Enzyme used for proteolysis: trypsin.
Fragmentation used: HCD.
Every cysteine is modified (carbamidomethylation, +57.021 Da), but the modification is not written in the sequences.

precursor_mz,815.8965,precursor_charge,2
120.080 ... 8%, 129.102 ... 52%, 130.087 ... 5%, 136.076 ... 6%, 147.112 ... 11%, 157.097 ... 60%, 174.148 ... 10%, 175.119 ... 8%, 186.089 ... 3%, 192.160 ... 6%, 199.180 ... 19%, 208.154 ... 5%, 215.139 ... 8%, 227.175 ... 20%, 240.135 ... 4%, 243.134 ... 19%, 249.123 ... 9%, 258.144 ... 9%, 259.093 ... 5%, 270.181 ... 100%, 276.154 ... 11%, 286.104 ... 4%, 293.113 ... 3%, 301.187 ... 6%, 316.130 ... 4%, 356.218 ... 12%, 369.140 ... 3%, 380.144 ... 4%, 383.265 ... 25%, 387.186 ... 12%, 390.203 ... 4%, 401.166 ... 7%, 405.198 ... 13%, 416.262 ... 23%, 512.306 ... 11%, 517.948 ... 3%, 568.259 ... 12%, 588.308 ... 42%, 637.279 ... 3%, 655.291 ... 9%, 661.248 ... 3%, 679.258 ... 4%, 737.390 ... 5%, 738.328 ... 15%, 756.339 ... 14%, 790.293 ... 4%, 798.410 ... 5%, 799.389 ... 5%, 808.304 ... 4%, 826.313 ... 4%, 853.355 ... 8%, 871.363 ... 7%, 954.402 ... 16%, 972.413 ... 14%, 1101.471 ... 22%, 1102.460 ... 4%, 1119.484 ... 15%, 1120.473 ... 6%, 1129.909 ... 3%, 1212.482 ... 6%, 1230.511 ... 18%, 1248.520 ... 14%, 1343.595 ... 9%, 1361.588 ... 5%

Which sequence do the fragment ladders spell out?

The 2+ precursor at m/z 815.8965 corresponds to a neutral mass of 1629.778 Da.

With water plus a proton (19.018) as the starting point, the y ladder from the C-terminus reads:
y1 147.112: +128.094 = K
y2 276.154: +129.042 = E
y3 405.198: +129.044 = E
y4 568.259: +163.061 = Y
y5 655.291: +87.032 = S
y6 756.339: +101.048 = T
y7 871.363: +115.024 = D
y8 972.413: +101.050 = T
y9 1119.484: +147.071 = F
y10 1248.520: +129.036 = E
Step from the final y ion to the whole peptide (MH+): 382.27 = a gap, left open

The b ladder begins at 1.007 (a proton) and is read from the N-terminus:
b? 157.097: +156.090 = possibly R, or G + V
b? 270.181: +113.084 = L/I
b? 383.265: +113.084 = L/I
b? 512.306: +129.041 = E

Together the steps give (156.090 Da)LLEFTDTSYEEK, with each open stretch written as its mass. Mass does not tell L from I, so L stands for either.

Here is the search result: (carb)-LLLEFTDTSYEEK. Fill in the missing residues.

- (carb)-L: calculated 156.090, observed 156.090
Whole peptide: calculated 1629.777 Da, measured 1629.778.

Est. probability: 99%
Marked peaks:
m/z 120.080: imm F
m/z 129.102: a_1
m/z 130.087: y_1-NH3
m/z 136.076: imm Y
m/z 147.112: y_1
m/z 157.097: b_1
m/z 199.180: internal-LL-CO
m/z 215.139: internal-LE-CO
m/z 227.175: internal-LL
m/z 243.134: internal-LE
m/z 249.123: internal-FT
m/z 258.144: y_2-H2O
m/z 259.093: internal-EE
m/z 270.181: b_2
m/z 276.154: y_2
m/z 293.113: internal-YE
m/z 356.218: internal-LLE
m/z 380.144: internal-SYE
m/z 383.265: b_3
m/z 387.186: y_3-H2O
m/z 390.203: internal-LEF
m/z 405.198: y_3
m/z 512.306: b_4
m/z 568.259: y_4
m/z 637.279: y_5-H2O
m/z 655.291: y_5
m/z 738.328: y_6-H2O
m/z 756.339: y_6
m/z 853.355: y_7-H2O
m/z 871.363: y_7
m/z 954.402: y_8-H2O
m/z 972.413: y_8
m/z 1101.471: y_9-H2O
m/z 1102.460: y_9-NH3
m/z 1119.484: y_9
m/z 1230.511: y_10-H2O
m/z 1248.520: y_10
m/z 1343.595: y_11-H2O